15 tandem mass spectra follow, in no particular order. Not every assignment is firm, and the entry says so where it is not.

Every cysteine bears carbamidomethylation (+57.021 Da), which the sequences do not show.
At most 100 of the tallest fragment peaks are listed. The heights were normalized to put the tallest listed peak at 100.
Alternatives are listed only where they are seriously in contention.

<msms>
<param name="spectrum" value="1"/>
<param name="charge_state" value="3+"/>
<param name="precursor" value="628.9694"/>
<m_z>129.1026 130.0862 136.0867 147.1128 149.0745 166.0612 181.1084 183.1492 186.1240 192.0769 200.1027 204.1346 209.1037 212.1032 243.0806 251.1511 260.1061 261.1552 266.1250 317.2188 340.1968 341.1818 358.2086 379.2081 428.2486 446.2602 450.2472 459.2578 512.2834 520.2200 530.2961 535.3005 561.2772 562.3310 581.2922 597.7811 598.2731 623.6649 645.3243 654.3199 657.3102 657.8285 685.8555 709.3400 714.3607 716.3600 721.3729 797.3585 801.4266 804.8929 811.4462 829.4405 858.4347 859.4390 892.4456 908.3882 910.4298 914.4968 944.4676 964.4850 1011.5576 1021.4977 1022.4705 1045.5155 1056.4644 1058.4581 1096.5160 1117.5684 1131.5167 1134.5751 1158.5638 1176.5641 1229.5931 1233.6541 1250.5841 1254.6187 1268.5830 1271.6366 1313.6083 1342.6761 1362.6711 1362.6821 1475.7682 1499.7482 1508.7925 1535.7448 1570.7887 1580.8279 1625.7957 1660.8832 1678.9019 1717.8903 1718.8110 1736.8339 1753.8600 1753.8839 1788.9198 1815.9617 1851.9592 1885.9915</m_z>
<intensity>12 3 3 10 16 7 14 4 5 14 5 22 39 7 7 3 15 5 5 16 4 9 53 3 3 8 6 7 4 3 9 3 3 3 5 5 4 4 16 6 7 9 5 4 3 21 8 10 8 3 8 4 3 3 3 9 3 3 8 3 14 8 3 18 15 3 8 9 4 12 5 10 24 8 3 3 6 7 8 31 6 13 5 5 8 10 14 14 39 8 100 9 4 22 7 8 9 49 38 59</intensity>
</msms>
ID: MQAQLHMTDIADATPNK
P(correct): 0.99
Not ruled out: nothing close
Calculated monoisotopic mass: 1883.8870 Da | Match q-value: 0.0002
Annotation:
m/z 147.1128: y1
m/z 261.1552: y2
m/z 358.2086: y3
m/z 459.2578: y4
m/z 530.2961: y5
m/z 645.3243: y6
m/z 716.3600: y7
m/z 829.4405: y8
m/z 944.4676: y9
m/z 1045.5155: y10
m/z 1176.5641: y11
m/z 1313.6083: y12
m/z 657.3102: y12 2+
m/z 1625.7957: y15
m/z 1753.8600: y16
m/z 260.1061: b2
m/z 709.3400: b6
m/z 1056.4644: b9
m/z 129.1026: y1-H2O
m/z 130.0862: y1-NH3
m/z 340.1968: y3-H2O
m/z 341.1818: y3-NH3
m/z 512.2834: y5-H2O
m/z 1158.5638: y11-H2O
m/z 804.8929: y15-NH3 2+
m/z 1736.8339: y16-NH3
m/z 243.0806: b2-NH3
m/z 520.2200: b9-NH3 2+
m/z 379.2081: int QLH
m/z 450.2472: int AQLH

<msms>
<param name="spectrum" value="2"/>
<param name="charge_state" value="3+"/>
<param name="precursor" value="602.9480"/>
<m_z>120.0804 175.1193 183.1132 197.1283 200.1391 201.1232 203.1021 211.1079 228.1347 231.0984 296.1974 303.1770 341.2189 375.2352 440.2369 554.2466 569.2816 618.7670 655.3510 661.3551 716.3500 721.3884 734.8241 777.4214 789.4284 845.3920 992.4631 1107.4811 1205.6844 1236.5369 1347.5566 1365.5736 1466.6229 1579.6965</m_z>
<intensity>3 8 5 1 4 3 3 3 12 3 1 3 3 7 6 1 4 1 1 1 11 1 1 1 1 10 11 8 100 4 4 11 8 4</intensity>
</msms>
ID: LNLTEEDFEFEHQR
P(correct): 0.99
Not ruled out: nothing close
Calculated monoisotopic mass: 1805.8220 Da | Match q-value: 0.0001
Annotation:
m/z 175.1193: y1
m/z 303.1770: y2
m/z 440.2369: y3
m/z 569.2816: y4
m/z 716.3500: y5
m/z 845.3920: y6
m/z 992.4631: y7
m/z 1107.4811: y8
m/z 554.2466: y8 2+
m/z 1236.5369: y9
m/z 618.7670: y9 2+
m/z 1365.5736: y10
m/z 1466.6229: y11
m/z 1579.6965: y12
m/z 228.1347: b2
m/z 341.2189: b3
m/z 1347.5566: y10-H2O
m/z 211.1079: b2-NH3
m/z 200.1391: a2
m/z 203.1021: int TE-CO
m/z 231.0984: int TE
m/z 120.0804: immonium F

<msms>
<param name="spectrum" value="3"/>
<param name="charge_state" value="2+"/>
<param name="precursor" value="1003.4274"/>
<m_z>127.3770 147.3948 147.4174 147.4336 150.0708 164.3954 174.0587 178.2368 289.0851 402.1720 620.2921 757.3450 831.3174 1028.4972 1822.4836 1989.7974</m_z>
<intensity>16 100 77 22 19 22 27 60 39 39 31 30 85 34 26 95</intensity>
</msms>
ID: (ac)-MDLEDNAM(ox)GLTHEQTDK
P(correct): 0.90
Not ruled out: nothing close
Calculated monoisotopic mass: 2004.8405 Da | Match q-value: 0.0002
Annotation:
m/z 620.2921: y5
m/z 757.3450: y6
m/z 1028.4972: y9
m/z 174.0587: b1
m/z 289.0851: b2
m/z 402.1720: b3
m/z 831.3174: b7

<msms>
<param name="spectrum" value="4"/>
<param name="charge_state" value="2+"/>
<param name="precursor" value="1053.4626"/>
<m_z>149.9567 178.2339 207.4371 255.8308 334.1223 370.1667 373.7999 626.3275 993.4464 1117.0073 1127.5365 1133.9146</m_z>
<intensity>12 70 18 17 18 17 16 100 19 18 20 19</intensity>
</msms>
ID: MMAAMSNNQTNSAQPPEQR
P(correct): 0.60
Not ruled out: anything else - 0.40
Annotation:
m/z 626.3275: y5
m/z 1127.5365: y10
m/z 334.1223: b3

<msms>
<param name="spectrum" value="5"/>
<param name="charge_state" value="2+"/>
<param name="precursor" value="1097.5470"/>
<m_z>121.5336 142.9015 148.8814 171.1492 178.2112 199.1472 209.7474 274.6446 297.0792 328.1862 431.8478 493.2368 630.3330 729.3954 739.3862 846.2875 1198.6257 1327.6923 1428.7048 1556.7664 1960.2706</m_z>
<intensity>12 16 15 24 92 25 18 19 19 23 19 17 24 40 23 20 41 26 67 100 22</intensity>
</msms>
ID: VVEFYGATEGNANIVNINNR
P(correct): 0.90
Not ruled out: nothing close
Calculated monoisotopic mass: 2193.0814 Da | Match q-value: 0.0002
Annotation:
m/z 630.3330: y5
m/z 729.3954: y6
m/z 1198.6257: y11
m/z 1327.6923: y12
m/z 1428.7048: y13
m/z 1556.7664: y15
m/z 199.1472: b2
m/z 328.1862: b3
m/z 171.1492: a2

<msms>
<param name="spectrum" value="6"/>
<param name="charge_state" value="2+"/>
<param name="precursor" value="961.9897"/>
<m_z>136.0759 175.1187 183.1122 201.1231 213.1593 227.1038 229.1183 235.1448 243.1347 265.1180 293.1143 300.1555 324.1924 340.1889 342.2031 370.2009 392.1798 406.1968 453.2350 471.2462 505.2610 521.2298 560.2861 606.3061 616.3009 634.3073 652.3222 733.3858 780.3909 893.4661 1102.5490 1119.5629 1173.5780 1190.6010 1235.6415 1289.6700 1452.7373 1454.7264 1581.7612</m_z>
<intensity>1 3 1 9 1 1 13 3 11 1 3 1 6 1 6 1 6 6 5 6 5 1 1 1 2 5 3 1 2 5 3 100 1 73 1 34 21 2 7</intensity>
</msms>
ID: EVLEYVAPELQFGCLR
P(correct): 0.99
Not ruled out: nothing close
Calculated monoisotopic mass: 1921.9608 Da | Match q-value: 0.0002
Annotation:
m/z 175.1187: y1
m/z 505.2610: y4
m/z 652.3222: y5
m/z 780.3909: y6
m/z 893.4661: y7
m/z 1119.5629: y9
m/z 560.2861: y9 2+
m/z 1190.6010: y10
m/z 1289.6700: y11
m/z 1452.7373: y12
m/z 1581.7612: y13
m/z 229.1183: b2
m/z 342.2031: b3
m/z 471.2462: b4
m/z 634.3073: b5
m/z 733.3858: b6
m/z 1102.5490: y9-NH3
m/z 1173.5780: y10-NH3
m/z 324.1924: b3-H2O
m/z 453.2350: b4-H2O
m/z 616.3009: b5-H2O
m/z 201.1231: a2
m/z 213.1593: int VL
m/z 227.1038: int PE
m/z 243.1347: int LE
m/z 265.1180: int EY-CO
m/z 293.1143: int EY
m/z 340.1889: int PEL
m/z 392.1798: int EYV
m/z 406.1968: int LEY
m/z 136.0759: immonium Y

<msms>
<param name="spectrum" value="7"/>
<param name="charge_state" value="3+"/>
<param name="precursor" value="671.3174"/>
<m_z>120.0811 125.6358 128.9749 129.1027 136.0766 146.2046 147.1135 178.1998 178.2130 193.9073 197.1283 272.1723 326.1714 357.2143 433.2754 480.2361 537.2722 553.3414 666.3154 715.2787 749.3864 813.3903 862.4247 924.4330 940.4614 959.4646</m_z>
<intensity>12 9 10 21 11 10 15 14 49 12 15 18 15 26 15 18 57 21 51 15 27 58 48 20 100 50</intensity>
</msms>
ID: KEVPVEEEMQFETAM(ox)AK
P(correct): 0.90
Not ruled out: nothing close
Calculated monoisotopic mass: 2010.9278 Da | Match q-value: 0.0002
Annotation:
m/z 147.1135: y1
m/z 537.2722: y5
m/z 666.3154: y6
m/z 813.3903: y7
m/z 357.2143: b3
m/z 553.3414: b5
m/z 940.4614: b8
m/z 129.1027: y1-H2O
m/z 749.3864: y7-CH4SO
m/z 197.1283: int VP
m/z 326.1714: int EVP
m/z 120.0811: immonium F

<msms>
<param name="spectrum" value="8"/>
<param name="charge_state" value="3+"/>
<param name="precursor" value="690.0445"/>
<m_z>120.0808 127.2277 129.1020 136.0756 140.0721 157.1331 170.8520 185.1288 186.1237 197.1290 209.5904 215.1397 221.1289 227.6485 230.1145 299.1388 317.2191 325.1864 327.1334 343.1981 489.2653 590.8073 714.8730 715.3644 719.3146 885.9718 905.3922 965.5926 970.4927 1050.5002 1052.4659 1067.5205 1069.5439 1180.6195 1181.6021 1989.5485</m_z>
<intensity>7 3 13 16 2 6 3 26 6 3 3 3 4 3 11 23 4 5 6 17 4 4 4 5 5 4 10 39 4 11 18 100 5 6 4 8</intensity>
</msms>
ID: IALTQLTFLPSNHTAANQK
P(correct): 0.90
Not ruled out: nothing close
Calculated monoisotopic mass: 2067.1113 Da | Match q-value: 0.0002
Annotation:
m/z 970.4927: y9
m/z 1067.5205: y10
m/z 1180.6195: y11
m/z 590.8073: y11 2+
m/z 714.8730: y13 2+
m/z 885.9718: y16 2+
m/z 185.1288: b2
m/z 129.1020: y1-H2O
m/z 1050.5002: y10-NH3
m/z 157.1331: a2
m/z 197.1290: int LT-H2O
m/z 215.1397: int LT
m/z 230.1145: int TQ
m/z 299.1388: int PSN
m/z 325.1864: int LTQ-H2O
m/z 343.1981: int LTQ
m/z 120.0808: immonium F

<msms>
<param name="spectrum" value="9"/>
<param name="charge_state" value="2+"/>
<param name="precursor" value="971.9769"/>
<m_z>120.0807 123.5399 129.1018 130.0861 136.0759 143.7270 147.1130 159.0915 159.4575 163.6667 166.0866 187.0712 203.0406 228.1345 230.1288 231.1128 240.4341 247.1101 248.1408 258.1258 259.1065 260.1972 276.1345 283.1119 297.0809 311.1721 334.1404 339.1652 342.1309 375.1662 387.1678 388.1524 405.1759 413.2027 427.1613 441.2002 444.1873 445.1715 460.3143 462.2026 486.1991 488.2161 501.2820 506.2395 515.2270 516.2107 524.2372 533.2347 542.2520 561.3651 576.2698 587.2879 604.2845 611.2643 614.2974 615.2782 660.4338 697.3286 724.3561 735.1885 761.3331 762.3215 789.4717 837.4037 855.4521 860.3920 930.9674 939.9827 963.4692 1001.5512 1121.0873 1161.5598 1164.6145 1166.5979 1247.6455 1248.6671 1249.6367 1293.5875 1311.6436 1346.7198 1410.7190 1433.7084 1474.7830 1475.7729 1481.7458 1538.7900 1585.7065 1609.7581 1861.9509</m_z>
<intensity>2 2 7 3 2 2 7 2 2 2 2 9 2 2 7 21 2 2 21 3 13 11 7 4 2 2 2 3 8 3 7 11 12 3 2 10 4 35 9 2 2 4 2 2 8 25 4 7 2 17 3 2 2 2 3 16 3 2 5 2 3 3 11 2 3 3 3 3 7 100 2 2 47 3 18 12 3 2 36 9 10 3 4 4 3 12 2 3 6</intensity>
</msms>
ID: QFEGAVM(ox)YPDEVTSLLK
P(correct): 0.99
Not ruled out: nothing close
Calculated monoisotopic mass: 1941.9394 Da | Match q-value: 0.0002
Annotation:
m/z 147.1130: y1
m/z 260.1972: y2
m/z 460.3143: y4
m/z 561.3651: y5
m/z 660.4338: y6
m/z 789.4717: y7
m/z 1001.5512: y9
m/z 501.2820: y9 2+
m/z 1164.6145: y10
m/z 1311.6436: y11
m/z 1410.7190: y12
m/z 1481.7458: y13
m/z 1538.7900: y14
m/z 276.1345: b2
m/z 405.1759: b3
m/z 462.2026: b4
m/z 533.2347: b5
m/z 129.1018: y1-H2O
m/z 130.0861: y1-NH3
m/z 1247.6455: y11-CH4SO
m/z 1346.7198: y12-CH4SO
m/z 1474.7830: y14-CH4SO
m/z 258.1258: b2-H2O
m/z 259.1065: b2-NH3
m/z 387.1678: b3-H2O
m/z 388.1524: b3-NH3
m/z 444.1873: b4-H2O
m/z 445.1715: b4-NH3
m/z 515.2270: b5-H2O
m/z 516.2107: b5-NH3
m/z 614.2974: b6-H2O
m/z 615.2782: b6-NH3
m/z 761.3331: b7-H2O
m/z 762.3215: b7-NH3
m/z 248.1408: a2
m/z 939.9827: precursor-CH4SO 2+
m/z 963.4692: precursor-NH3 2+
m/z 187.0712: int EG
m/z 228.1345: int GAV
m/z 247.1101: int VM(ox)
m/z 334.1404: int FEG
m/z 342.1309: int PDE
m/z 441.2002: int PDEV
m/z 120.0807: immonium F
m/z 136.0759: immonium Y

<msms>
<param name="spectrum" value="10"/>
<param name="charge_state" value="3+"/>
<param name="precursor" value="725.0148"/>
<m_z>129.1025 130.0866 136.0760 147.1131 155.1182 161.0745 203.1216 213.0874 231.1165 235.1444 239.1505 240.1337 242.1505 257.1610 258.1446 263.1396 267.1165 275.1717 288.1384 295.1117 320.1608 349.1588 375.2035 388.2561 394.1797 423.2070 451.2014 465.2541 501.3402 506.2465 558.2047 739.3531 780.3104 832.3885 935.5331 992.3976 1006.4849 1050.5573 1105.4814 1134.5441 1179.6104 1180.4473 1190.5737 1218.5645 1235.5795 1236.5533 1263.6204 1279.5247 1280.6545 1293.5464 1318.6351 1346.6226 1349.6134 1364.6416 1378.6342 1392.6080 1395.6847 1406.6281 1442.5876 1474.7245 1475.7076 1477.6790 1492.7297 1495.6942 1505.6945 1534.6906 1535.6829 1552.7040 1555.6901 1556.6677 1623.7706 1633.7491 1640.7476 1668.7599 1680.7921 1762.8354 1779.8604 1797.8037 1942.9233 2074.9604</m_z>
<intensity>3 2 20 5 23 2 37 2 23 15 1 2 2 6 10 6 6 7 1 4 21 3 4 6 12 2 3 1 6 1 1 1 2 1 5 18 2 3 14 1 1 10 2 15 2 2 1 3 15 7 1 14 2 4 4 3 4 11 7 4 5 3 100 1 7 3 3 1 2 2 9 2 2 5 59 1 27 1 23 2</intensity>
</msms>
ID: VMYVGMPDTEDRYDILQK
P(correct): 0.99
Not ruled out: nothing close
Calculated monoisotopic mass: 2172.0231 Da | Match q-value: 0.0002
Annotation:
m/z 147.1131: y1
m/z 275.1717: y2
m/z 388.2561: y3
m/z 501.3402: y4
m/z 935.5331: y7
m/z 1050.5573: y8
m/z 1179.6104: y9
m/z 1280.6545: y10
m/z 1395.6847: y11
m/z 1492.7297: y12
m/z 1623.7706: y13
m/z 1680.7921: y14
m/z 1779.8604: y15
m/z 1942.9233: y16
m/z 231.1165: b2
m/z 394.1797: b3
m/z 129.1025: y1-H2O
m/z 130.0866: y1-NH3
m/z 257.1610: y2-H2O
m/z 258.1446: y2-NH3
m/z 1263.6204: y10-NH3
m/z 1474.7245: y12-H2O
m/z 1475.7076: y12-NH3
m/z 832.3885: y14-NH3 2+
m/z 1762.8354: y15-NH3
m/z 203.1216: a2
m/z 213.0874: int PD
m/z 235.1444: int YV-CO
m/z 242.1505: int LQ
m/z 263.1396: int YV
m/z 267.1165: int MY-CO
m/z 288.1384: int VGM
m/z 295.1117: int MY
m/z 320.1608: int YVG
m/z 451.2014: int MYVG
m/z 558.2047: int PDTED
m/z 136.0760: immonium Y

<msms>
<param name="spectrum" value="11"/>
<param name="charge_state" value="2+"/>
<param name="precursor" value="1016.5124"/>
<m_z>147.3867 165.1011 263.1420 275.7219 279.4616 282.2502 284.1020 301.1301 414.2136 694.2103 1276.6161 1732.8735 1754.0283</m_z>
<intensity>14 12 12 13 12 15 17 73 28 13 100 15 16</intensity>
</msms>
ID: YHLTQLPNNVDEFDAKK
P(correct): 0.60
Not ruled out: anything else - 0.40
Annotation:
m/z 1276.6161: y11
m/z 301.1301: b2
m/z 414.2136: b3

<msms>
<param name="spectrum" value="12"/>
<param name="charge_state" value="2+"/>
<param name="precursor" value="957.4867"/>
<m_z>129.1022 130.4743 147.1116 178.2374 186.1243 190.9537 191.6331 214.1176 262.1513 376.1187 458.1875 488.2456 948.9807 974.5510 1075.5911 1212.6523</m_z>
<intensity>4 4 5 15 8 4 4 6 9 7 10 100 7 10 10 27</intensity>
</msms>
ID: NVDEMLHTGSNILETLK
P(correct): 0.45
Not ruled out: NVDEMIHTGSNILETLK - 0.45
Leucine and isoleucine cannot be told apart here.
Annotation, taking the likeliest candidate:
m/z 147.1116: y1
m/z 974.5510: y9
m/z 1075.5911: y10
m/z 1212.6523: y11
m/z 214.1176: b2
m/z 458.1875: b4
m/z 129.1022: y1-H2O
m/z 186.1243: a2
m/z 948.9807: precursor-NH3 2+
m/z 376.1187: int DEM

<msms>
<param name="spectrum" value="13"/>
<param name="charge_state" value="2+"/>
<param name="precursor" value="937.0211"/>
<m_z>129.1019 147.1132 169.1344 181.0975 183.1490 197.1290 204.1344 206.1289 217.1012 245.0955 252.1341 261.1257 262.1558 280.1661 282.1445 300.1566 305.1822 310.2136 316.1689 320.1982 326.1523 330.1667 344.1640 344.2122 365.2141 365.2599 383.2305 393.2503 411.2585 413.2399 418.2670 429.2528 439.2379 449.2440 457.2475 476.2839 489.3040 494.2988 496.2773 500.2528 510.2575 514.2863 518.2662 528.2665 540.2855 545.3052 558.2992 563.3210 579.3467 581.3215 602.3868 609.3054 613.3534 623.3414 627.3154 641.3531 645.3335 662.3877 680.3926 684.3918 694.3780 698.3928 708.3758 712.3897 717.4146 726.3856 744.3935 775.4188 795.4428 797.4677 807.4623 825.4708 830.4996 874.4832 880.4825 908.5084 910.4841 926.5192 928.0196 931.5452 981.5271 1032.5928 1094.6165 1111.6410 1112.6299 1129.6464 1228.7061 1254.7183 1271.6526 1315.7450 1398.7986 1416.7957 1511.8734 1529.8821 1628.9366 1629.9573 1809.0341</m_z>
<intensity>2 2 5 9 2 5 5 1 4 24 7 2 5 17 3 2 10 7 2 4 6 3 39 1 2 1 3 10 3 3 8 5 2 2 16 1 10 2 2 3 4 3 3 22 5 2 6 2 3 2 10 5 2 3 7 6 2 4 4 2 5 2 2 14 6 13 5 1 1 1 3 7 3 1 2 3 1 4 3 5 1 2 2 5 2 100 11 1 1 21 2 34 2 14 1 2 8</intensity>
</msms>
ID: M(ox)PVLTSVPTTLDLALTGK
P(correct): 0.99
Not ruled out: nothing close
Calculated monoisotopic mass: 1872.0278 Da | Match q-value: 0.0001
Annotation:
m/z 147.1132: y1
m/z 204.1344: y2
m/z 305.1822: y3
m/z 418.2670: y4
m/z 489.3040: y5
m/z 602.3868: y6
m/z 717.4146: y7
m/z 830.4996: y8
m/z 931.5452: y9
m/z 1032.5928: y10
m/z 1129.6464: y11
m/z 1228.7061: y12
m/z 1315.7450: y13
m/z 1416.7957: y14
m/z 1529.8821: y15
m/z 1628.9366: y16
m/z 245.0955: b2
m/z 344.1640: b3
m/z 457.2475: b4
m/z 558.2992: b5
m/z 645.3335: b6
m/z 744.3935: b7
m/z 1271.6526: b12
m/z 129.1019: y1-H2O
m/z 1111.6410: y11-H2O
m/z 1112.6299: y11-NH3
m/z 1511.8734: y15-H2O
m/z 181.0975: b2-CH4SO
m/z 280.1661: b3-CH4SO
m/z 326.1523: b3-H2O
m/z 393.2503: b4-CH4SO
m/z 439.2379: b4-H2O
m/z 494.2988: b5-CH4SO
m/z 540.2855: b5-H2O
m/z 627.3154: b6-H2O
m/z 726.3856: b7-H2O
m/z 217.1012: a2
m/z 316.1689: a3
m/z 429.2528: a4
m/z 928.0196: precursor-H2O 2+
m/z 169.1344: int PV-CO
m/z 197.1290: int PV
m/z 282.1445: int PTT-H2O
m/z 300.1566: int PTT
m/z 310.2136: int PVL
m/z 330.1667: int TLD
m/z 411.2585: int PVLT
m/z 413.2399: int PTTL
m/z 528.2665: int PTTLD
m/z 641.3531: int PTTLDL

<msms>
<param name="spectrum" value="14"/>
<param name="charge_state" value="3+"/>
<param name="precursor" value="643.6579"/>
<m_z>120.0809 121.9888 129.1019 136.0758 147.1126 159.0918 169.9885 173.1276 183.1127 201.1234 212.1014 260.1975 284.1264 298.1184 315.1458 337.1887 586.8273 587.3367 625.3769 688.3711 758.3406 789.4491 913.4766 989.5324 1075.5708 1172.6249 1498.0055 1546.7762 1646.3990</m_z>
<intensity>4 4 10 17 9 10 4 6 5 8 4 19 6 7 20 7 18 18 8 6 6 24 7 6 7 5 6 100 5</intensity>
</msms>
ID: (pyro)-QATVGDSDPSKAPGFLDLK
P(correct): 0.90
Not ruled out: nothing close
Calculated monoisotopic mass: 1927.9527 Da | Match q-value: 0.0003
Annotation:
m/z 147.1126: y1
m/z 260.1975: y2
m/z 789.4491: y7
m/z 1546.7762: y15
m/z 284.1264: b3
m/z 129.1019: y1-H2O
m/z 173.1276: int TV-CO
m/z 183.1127: int TV-H2O
m/z 201.1234: int TV
m/z 120.0809: immonium F

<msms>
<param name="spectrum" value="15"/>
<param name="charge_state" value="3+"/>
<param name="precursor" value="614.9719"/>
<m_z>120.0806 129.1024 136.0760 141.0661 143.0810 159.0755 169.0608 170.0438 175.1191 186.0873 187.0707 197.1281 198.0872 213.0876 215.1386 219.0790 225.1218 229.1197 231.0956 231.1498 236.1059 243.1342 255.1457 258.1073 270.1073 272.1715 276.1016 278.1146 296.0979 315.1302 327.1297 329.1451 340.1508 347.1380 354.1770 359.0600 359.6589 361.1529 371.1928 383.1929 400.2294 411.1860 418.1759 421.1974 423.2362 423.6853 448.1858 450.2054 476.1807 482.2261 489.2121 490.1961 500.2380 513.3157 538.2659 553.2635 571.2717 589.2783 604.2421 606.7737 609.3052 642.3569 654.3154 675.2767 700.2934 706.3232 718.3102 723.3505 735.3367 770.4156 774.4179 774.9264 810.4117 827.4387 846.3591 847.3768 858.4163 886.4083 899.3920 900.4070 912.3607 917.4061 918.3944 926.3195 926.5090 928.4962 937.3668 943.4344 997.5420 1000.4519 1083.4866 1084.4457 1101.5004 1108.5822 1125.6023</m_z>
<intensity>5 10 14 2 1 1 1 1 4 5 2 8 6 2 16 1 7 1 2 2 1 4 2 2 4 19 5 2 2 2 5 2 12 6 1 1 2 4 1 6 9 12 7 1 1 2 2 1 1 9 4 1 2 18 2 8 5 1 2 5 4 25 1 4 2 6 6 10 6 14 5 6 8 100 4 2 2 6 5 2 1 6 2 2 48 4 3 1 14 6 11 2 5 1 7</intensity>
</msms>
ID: ELDAAAM(ox)QAVGQELQPR
P(correct): 0.99
Not ruled out: nothing close
Calculated monoisotopic mass: 1841.8942 Da | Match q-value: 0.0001
Annotation:
m/z 175.1191: y1
m/z 272.1715: y2
m/z 400.2294: y3
m/z 513.3157: y4
m/z 642.3569: y5
m/z 770.4156: y6
m/z 827.4387: y7
m/z 926.5090: y8
m/z 997.5420: y9
m/z 1125.6023: y10
m/z 243.1342: b2
m/z 500.2380: b5
m/z 571.2717: b6
m/z 718.3102: b7
m/z 846.3591: b8
m/z 917.4061: b9
m/z 255.1457: y2-NH3
m/z 810.4117: y7-NH3
m/z 1108.5822: y10-NH3
m/z 225.1218: b2-H2O
m/z 340.1508: b3-H2O
m/z 411.1860: b4-H2O
m/z 482.2261: b5-H2O
m/z 553.2635: b6-H2O
m/z 700.2934: b7-H2O
m/z 899.3920: b9-H2O
m/z 215.1386: a2
m/z 143.0810: int AA
m/z 159.0755: int DA-CO
m/z 186.0873: int GQ
m/z 187.0707: int DA
m/z 219.0790: int AM(ox)
m/z 229.1197: int LD
m/z 258.1073: int QE
m/z 276.1016: int M(ox)Q
m/z 315.1302: int GQE
m/z 329.1451: int DAAA
m/z 347.1380: int AM(ox)Q
m/z 361.1529: int AAAM(ox)
m/z 371.1928: int QEL
m/z 418.1759: int AAM(ox)Q

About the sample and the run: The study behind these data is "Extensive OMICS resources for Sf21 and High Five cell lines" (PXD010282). Organisms in this study: Spodoptera frugiperda and Trichoplusia ni. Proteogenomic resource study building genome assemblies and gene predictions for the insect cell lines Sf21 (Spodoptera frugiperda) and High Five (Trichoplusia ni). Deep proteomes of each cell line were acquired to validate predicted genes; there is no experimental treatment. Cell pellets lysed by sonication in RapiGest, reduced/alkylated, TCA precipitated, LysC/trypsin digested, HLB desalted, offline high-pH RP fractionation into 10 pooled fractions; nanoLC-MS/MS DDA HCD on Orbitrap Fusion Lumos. Proteins were digested with trypsin. Note that fragments of known charge are reported as if singly charged.